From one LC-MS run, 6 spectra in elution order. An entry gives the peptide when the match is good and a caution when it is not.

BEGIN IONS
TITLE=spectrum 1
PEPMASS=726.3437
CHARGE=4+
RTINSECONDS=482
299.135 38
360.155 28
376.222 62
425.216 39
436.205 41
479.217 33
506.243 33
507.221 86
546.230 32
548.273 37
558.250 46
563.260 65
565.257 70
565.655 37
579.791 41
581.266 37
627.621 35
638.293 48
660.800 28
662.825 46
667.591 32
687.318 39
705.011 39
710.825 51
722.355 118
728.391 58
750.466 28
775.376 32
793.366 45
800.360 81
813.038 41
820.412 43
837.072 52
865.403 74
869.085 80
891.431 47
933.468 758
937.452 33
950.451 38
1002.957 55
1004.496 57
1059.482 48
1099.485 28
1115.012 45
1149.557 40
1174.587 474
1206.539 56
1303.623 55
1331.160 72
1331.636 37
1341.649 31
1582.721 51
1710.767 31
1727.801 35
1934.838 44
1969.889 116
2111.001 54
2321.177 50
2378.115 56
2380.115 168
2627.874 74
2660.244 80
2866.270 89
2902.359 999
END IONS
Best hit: GPSGPQGPGGPP[Oxidation]GPKGNSGEP[Oxidation]GAP[Oxidation]GSKGDTGAK
Est. probability: 25%
Other contenders: GPSGPQGP[Oxidation]GGPPGPKGNSGEP[Oxidation]GAP[Oxidation]GSKGDTGAK, probability 10%
These differ only in where the modification sits.
Measured neutral mass: 2901.346 Da
Fragment annotation, taking the likeliest candidate:
299.14,b4
376.22,y4
506.24,b6-H2O
507.22,b6-NH3
548.27,y6
558.25,internal-P[Oxidation]GSKGD
563.26,b7-H2O
581.27,b7
662.83,b16-NH3²⁺
820.41,y9
865.40,y19-NH3²⁺
933.47,y10
1004.50,y11
1059.48,b13
1174.59,y13
1206.54,b28²⁺
1303.62,y14
1341.65,b16
1582.72,b19-NH3
1710.77,b20-H2O
1969.89,b23
2111.00,y23
2902.36,parent

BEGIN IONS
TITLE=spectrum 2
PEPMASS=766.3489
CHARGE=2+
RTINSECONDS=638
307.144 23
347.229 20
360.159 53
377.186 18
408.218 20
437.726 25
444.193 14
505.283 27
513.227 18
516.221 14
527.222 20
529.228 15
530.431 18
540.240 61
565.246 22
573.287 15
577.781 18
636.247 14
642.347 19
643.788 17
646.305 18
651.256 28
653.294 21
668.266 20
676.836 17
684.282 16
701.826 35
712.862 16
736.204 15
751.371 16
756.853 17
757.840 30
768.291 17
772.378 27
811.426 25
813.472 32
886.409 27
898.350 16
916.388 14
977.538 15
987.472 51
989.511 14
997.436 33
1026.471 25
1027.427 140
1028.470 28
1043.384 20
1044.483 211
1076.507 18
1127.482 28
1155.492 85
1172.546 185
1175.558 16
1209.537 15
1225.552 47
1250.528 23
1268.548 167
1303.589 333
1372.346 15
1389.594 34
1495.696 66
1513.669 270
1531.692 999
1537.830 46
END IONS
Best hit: no reliable match
Measured neutral mass: 1530.683 Da

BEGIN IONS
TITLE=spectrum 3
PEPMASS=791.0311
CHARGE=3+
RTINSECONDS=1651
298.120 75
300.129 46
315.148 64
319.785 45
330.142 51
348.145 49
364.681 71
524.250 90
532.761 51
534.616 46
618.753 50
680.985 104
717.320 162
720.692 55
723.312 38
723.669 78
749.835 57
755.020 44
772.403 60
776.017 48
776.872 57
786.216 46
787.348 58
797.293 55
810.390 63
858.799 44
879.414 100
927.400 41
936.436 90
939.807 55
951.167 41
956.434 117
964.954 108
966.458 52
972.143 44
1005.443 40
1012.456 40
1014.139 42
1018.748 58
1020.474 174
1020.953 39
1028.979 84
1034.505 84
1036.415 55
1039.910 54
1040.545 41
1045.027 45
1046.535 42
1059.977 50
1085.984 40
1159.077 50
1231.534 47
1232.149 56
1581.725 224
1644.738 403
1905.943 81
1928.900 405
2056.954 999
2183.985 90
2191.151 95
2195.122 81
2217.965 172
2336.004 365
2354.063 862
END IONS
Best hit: WQQGNIFSC[Carbamidomethyl]SVMH[Carbamidomethyl]EALHNR
Est. probability: 10%
Other contenders: WQQGNIFSC[Carbamidomethyl]SVM[Carbamidomethyl]HEALHNR, probability 10%; WQQGNIFSC[Carbamidomethyl]SVMHEALH[Carbamidomethyl]NR, probability 10%; WQQGNIFSC[Carbamidomethyl]SVMHE[Carbamidomethyl]ALHNR, probability 5%
These differ only in where the modification sits.
Measured neutral mass: 2370.071 Da
Fragment annotation, taking the likeliest candidate:
298.12,b2-NH3
300.13,internal-QGN
315.15,b2
524.25,y8-NH3²⁺
532.76,y8²⁺
879.41,y14²⁺
936.44,y15²⁺
956.43,y16-NH3²⁺
964.95,y16²⁺
1020.47,y17-NH3²⁺
1028.98,y17²⁺
1644.74,y13
1928.90,y16
2056.95,y17

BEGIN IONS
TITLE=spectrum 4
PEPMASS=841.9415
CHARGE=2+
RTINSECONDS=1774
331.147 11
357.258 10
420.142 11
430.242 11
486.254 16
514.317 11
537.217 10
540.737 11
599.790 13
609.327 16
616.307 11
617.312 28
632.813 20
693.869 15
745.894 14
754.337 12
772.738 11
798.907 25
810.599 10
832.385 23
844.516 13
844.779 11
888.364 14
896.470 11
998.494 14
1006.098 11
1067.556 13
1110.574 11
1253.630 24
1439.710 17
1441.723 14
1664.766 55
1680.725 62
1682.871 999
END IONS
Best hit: PGFKGEGPEVDVNLPK
Est. probability: 85%
Theoretical neutral mass: 1681.8675 Da
Matched intensity: 71%
Bond coverage: 4 of 15
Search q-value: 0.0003
Measured neutral mass: 1681.868 Da
Fragment annotation:
430.24,b4
616.31,b6
896.47,y8-NH3
998.49,b10
1067.56,y10
1253.63,y12
1439.71,b14
1682.87,parent

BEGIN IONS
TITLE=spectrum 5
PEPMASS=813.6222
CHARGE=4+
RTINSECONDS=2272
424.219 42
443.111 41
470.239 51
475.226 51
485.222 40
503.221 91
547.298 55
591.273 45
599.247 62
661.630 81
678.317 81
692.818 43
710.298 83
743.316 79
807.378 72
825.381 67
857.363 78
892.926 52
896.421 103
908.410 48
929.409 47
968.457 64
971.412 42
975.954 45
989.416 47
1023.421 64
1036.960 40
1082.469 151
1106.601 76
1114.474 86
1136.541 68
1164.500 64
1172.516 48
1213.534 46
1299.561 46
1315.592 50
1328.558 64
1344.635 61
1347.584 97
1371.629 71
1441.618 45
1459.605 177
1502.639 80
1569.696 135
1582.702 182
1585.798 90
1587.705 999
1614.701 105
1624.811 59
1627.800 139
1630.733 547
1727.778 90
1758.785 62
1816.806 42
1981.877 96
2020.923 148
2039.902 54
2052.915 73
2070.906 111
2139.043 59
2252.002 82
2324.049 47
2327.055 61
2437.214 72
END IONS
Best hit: DGW[Dioxidation]HSWPIAHQWPQGPSAVDAAFSWEEK
Est. probability: 15%
Other contenders: DGWHSW[Dioxidation]PIAHQWPQGPSAVDAAFSWEEK, probability 15%; DGWHSWPIAHQW[Dioxidation]PQGPSAVDAAFSWEEK, probability 10%
These differ only in where the modification sits.
Measured neutral mass: 3250.460 Da
Fragment annotation, taking the likeliest candidate:
475.23,y8-H2O²⁺
547.30,internal-PIAHQ
591.27,y4
678.32,y5
807.38,y6-H2O
825.38,y6
896.42,y7
908.41,b15²⁺
1082.47,b9
1164.50,y10-NH3
1347.58,b11
1630.73,b13
1758.79,b14
1981.88,b17-H2O
2052.92,b18-H2O
2070.91,b18

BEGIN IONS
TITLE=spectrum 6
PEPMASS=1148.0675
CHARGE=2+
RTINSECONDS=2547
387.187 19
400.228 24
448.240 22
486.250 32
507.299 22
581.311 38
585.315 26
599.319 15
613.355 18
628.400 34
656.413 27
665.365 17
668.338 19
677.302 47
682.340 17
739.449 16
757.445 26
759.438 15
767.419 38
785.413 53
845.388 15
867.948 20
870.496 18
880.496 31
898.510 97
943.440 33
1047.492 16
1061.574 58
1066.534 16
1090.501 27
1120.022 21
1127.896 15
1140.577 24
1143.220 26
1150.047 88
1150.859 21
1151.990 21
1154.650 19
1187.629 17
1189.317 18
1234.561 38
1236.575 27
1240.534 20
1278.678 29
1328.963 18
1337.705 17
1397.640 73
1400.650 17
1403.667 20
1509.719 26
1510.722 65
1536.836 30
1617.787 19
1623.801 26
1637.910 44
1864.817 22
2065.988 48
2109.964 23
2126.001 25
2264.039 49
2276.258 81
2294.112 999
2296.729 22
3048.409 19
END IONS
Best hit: GLE[Methyl]WVSVIYSGGSTYYADSVK
Est. probability: 35%
Measured neutral mass: 2294.120 Da
Fragment annotation:
448.24,y4
581.31,b5-H2O
599.32,b5
668.34,b6-H2O
682.34,y6
767.42,b7-H2O
785.41,b7
845.39,y7
880.50,b8-H2O
898.51,b8
1061.57,b9
1090.50,y10
1187.63,b11-H2O
1234.56,y12
1397.64,y13
1510.72,y14

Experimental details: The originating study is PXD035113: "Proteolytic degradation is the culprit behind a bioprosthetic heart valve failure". Origin (species): Homo sapiens. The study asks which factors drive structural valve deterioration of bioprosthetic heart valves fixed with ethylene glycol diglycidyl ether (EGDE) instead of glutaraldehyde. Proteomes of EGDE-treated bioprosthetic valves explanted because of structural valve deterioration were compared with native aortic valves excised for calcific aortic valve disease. The proteins were cleaved with trypsin. The instrument used was maXis.